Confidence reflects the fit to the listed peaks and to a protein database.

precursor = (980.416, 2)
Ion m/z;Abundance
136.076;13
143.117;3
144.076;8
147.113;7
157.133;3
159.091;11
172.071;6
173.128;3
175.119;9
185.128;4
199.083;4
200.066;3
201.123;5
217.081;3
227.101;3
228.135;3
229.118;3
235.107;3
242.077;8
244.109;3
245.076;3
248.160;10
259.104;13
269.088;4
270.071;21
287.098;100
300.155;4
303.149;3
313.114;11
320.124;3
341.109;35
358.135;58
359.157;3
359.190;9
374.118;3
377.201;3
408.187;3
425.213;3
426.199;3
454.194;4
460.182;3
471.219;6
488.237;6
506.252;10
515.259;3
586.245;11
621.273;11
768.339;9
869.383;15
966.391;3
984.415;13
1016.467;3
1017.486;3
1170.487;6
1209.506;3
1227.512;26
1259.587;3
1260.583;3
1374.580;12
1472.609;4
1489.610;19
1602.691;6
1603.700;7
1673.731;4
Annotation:
| m/z | ion |
|---|---|
| 147.113 | y1 |
| 248.160 | y2 |
| 377.201 | y3 |
| 621.273 | y5 |
| 768.339 | y6 |
| 869.383 | y7 |
| 984.415 | y8 |
| 1170.487 | y9 |
| 1227.512 | y10 |
| 1374.580 | y11 |
| 1489.610 | y12 |
| 1602.691 | y13 |
| 1673.731 | y14 |
| 172.071 | b1 |
| 287.098 | b2 |
| 358.135 | b3 |
| 471.219 | b4 |
| 586.245 | b5 |
| 359.190 | y3-H2O |
| 488.237 | y4-H2O |
| 1209.506 | y10-H2O |
| 269.088 | b2-H2O |
| 270.071 | b2-NH3 |
| 341.109 | b3-NH3 |
| 454.194 | b4-NH3 |
| 144.076 | a1 |
| 259.104 | a2 |
| 157.133 | internal-AI-CO |
| 185.128 | internal-AI |
| 201.123 | internal-ID-CO |
| 217.081 | internal-DT |
| 229.118 | internal-ID |
| 244.109 | internal-GW |
| 245.076 | internal-DE |
| 300.155 | internal-DAI |
| 320.124 | internal-DFG |
| 374.118 | internal-DEE |
| 460.182 | internal-GWDT |
| 159.091 | immonium W |
| 1603.700 | y13 M+1 |
Suggested sequence: [Carbamidomethyl]-NDAIDFGWDTFDEETK (confidence 0.70); alternatively ND[Carbamidomethyl]AIDFGWDTFDEETK (confidence 0.15)
Same sequence; the site is what is uncertain.
Taxon: Phaeodactylum tricornutum

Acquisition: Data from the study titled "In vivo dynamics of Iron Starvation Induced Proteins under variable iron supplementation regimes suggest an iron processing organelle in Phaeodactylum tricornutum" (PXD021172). The sample was obtained from Phaeodactylum tricornutum. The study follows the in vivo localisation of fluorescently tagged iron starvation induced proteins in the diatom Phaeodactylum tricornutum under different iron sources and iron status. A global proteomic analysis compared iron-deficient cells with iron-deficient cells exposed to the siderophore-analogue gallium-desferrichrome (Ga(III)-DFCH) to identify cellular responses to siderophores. The sample: material: cells. For digestion, trypsin was used. Acquisition instrument: Q Exactive Plus.